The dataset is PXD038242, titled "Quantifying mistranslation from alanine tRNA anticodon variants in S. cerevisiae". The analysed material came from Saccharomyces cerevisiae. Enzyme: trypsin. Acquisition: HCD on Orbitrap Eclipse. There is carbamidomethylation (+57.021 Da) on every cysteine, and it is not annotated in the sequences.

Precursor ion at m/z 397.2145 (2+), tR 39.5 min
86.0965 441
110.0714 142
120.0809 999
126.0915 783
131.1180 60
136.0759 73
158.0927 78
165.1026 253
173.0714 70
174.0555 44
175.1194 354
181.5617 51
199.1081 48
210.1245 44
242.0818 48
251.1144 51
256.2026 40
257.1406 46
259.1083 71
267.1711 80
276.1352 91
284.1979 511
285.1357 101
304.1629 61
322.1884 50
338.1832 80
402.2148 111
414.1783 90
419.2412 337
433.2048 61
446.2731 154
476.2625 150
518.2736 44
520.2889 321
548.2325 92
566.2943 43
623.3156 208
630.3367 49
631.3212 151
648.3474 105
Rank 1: LGGVEYR
P(correct): 0.98
Calculated monoisotopic mass: 792.4130 Da; Mass error: +1.8 ppm; Intensity explained: 20%; Bonds covered: 4 of 6; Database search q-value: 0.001; Stretches of unproven order: L1-G2, V4-E5
Annotated peaks:
m/z 175.12: y1
m/z 338.18: y2
m/z 566.29: y4
m/z 623.32: y5
m/z 158.09: y1-NH3
m/z 210.12: b3-H2O
m/z 86.10: Imm-L/I
m/z 136.08: Imm-Y